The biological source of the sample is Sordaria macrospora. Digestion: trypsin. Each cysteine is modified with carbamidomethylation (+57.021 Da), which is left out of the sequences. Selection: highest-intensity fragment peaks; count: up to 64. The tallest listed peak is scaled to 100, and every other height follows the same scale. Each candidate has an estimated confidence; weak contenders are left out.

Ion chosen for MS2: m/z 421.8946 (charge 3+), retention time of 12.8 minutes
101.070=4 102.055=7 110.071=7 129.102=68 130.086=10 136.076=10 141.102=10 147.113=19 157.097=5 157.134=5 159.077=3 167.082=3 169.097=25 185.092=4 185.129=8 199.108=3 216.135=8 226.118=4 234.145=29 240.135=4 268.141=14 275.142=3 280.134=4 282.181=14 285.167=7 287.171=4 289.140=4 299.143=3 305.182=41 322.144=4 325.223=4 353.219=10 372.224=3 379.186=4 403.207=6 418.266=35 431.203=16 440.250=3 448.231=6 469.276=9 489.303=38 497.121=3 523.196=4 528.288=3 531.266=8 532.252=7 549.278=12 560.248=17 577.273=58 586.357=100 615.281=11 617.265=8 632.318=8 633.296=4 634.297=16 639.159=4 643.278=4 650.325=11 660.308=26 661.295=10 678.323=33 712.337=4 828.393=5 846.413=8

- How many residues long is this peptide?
  11 residues.

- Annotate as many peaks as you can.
  147.113: y1 | 234.145: y2 | 305.182: y3 | 418.266: y4 | 489.303: y5 | 586.357: y6 | 285.167: b2 | 448.231: b3 | 577.273: b4 | 289.140: b4++ | 678.323: b5 | 846.413: b7 | 129.102: y1-H2O | 130.086: y1-NH3 | 216.135: y2-H2O | 287.171: y3-H2O | 268.141: b2-NH3 | 431.203: b3-NH3 | 560.248: b4-NH3 | 280.134: b4-H2O++ | 660.308: b5-H2O | 661.295: b5-NH3 | 379.186: b6-H2O++ | 828.393: b7-H2O | 101.070: a1 | 549.278: a4 | 650.325: a5 | 141.102: internal PA-CO | 157.134: internal AI-CO | 159.077: internal AS | 169.097: internal PA | 185.129: internal AI | 199.108: internal TP | 282.181: internal PAI | 353.219: internal PAIA | 440.250: internal PAIAS | 102.055: imm(E) | 136.076: imm(Y)

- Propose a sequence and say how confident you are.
  QRYETPAIASK, very high, 99%